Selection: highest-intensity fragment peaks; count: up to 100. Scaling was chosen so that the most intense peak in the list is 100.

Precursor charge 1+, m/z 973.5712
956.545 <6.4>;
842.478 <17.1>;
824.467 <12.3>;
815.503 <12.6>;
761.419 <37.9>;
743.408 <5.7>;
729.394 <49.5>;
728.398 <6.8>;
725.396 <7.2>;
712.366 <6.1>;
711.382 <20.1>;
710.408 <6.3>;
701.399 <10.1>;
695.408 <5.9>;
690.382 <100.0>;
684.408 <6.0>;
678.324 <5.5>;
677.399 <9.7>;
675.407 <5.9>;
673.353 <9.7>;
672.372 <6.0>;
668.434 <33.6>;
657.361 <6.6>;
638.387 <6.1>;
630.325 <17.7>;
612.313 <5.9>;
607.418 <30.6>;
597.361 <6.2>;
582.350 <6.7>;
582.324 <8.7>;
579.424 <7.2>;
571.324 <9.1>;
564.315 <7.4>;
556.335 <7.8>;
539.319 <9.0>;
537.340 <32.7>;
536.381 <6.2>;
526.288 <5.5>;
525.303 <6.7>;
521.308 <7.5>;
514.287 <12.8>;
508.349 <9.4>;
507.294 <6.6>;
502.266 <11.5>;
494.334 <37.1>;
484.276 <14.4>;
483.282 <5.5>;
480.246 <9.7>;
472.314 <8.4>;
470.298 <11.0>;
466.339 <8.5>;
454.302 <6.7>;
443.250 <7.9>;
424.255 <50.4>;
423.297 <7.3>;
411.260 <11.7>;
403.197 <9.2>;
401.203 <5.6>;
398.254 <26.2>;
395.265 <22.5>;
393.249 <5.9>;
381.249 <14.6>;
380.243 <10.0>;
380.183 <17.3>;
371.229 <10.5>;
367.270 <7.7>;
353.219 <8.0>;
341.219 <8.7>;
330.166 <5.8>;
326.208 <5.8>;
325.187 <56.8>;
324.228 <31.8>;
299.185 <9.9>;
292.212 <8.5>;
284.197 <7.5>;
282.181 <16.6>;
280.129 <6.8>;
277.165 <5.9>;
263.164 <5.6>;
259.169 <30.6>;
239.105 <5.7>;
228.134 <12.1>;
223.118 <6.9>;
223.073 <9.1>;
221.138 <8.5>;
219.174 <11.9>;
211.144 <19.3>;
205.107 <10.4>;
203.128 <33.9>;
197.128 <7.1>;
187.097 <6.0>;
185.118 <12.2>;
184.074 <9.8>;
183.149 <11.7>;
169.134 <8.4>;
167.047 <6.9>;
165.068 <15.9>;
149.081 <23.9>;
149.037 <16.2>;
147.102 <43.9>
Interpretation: VIAPIISNF (95%)
Mods: none
Molecular formula: C47H76N10O12
Theoretical neutral mass: 972.5644 Da
Precursor mass error: -0.5 ppm
Explained intensity: 20%
Backbone bonds with an ion: 6 of 8
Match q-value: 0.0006
Source protein: Solute carrier family 12 member 2 (SLC12A2, P55011)
Residues: 673-681
Order taken from the database: V1-I2, N8-F9
Assignments:
y6: 690.38
y7: 761.42
b5: 494.33
b6: 607.42
b4: 381.25
y4: 480.25
y6-NH3: 673.35
a5: 466.34
b3: 284.20
a6: 579.42
y2: 280.13
precursor-NH3: 956.55
y6-H2O: 672.37
y7-H2O: 743.41
Likely co-fragmented peptide: IVAGGPSFII/1 at m/z 973.57, with b4 341.22, b7 582.32, b8 729.39, b9 842.48

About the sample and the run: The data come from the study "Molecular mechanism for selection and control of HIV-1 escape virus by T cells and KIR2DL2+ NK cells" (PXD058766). The study's record names Homo sapiens and Human immunodeficiency virus 1. Experimental condition: strain: CD4.221-C*12:02; material: B lymphoblastoid cells; treatment: HIV-1 NL4-3 PolV472A infection; genotype: virus Pol V472A mutant; time: 3 days post infection; extract: HLA class I peptides (W6/32 immunoprecipitation); fraction: even fraction pool. Digestion: none; peptides measured without protease treatment. Which instrument? Q Exactive HF.